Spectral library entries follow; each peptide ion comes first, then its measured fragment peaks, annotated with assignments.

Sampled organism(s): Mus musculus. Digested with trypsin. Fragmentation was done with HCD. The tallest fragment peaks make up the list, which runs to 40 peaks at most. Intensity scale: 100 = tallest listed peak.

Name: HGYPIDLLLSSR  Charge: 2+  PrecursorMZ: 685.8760
110.071; 73 (imm. H)
120.081; 15
123.117; 14
129.102; 14
130.086; 5
136.076; 15 (imm. Y)
147.113; 8
167.093; 9 (a(2))
175.119; 15 (y(1))
183.149; 7
195.088; 87 (b(2))
201.123; 6 (int LS)
202.107; 66
215.138; 6
230.113; 8
284.185; 56
326.171; 5 (int PID)
330.157; 6 (a(3))
340.140; 72 (b(3)-H2O)
349.184; 5 (y(3))
355.069; 7
358.151; 72 (b(3))
359.029; 11
402.212; 15
430.088; 9
462.269; 5 (y(4))
485.285; 40
507.302; 8 (y(9)++)
559.309; 8
567.363; 8
585.378; 7
676.869; 11 (precursor-H2O++)
683.313; 5 (b(6))
688.434; 20 (y(6))
689.446; 4
803.464; 10 (y(7))
916.549; 5 (y(8))
1013.598; 100 (y(9))
1176.662; 21 (y(10))
1233.682; 24 (y(11))
Posterior probability: 0.99

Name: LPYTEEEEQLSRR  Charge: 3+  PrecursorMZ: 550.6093
120.081; 56
129.102; 11
136.076; 29 (imm. Y)
166.114; 70 (y(2)++)
173.128; 11 (int LS-CO)
175.119; 32 (y(1))
183.149; 17 (a(2))
201.124; 7 (int LS)
202.083; 9
211.144; 10 (b(2))
215.977; 12
215.998; 12
216.187; 11
223.627; 44
233.128; 27 (int PY-CO)
261.124; 11 (int PY)
417.265; 6
512.915; 29 (y(12)+++)
523.766; 7 (y(8)++)
535.270; 8
543.943; 8
544.272; 34
588.287; 15 (y(9)++)
605.310; 7
638.810; 62 (y(10)++)
645.296; 10
667.356; 10
668.346; 7
711.336; 9 (y(11)-H2O++)
716.330; 10
720.340; 100 (y(11)++)
734.356; 9
738.297; 7
746.365; 13
751.378; 7
768.402; 20
768.867; 49 (y(12)++)
901.345; 11
1202.576; 13
1317.612; 19
Posterior probability: 0.99

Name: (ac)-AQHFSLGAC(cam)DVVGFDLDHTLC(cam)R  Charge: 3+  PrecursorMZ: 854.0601
183.149; 23
185.092; 30
215.139; 36 (int TL)
348.155; 31
356.219; 24
379.171; 44 (b(3))
419.192; 31 (b(8)-NH3++)
514.307; 30
515.242; 23 (y(8)++)
526.241; 29 (b(4))
549.280; 23 (y(4))
613.271; 25 (b(5))
617.289; 24 (y(10)++)
686.339; 40 (y(5))
726.352; 27 (b(6))
783.381; 32 (b(7))
801.361; 34 (y(6))
836.398; 42 (b(8)-H2O)
844.925; 32
845.418; 41
845.909; 28
902.452; 37
919.445; 25
986.535; 24
1002.510; 23
1015.513; 35
1018.486; 29
1024.496; 31
1029.474; 32 (y(8))
1107.548; 23
1115.579; 28
1129.462; 68 (b(10))
1145.617; 30
1206.629; 29
1228.553; 23 (b(11))
1229.530; 23
1233.574; 100 (y(10))
1251.616; 32
1332.645; 49 (y(11))
1333.628; 34
Posterior probability: 0.99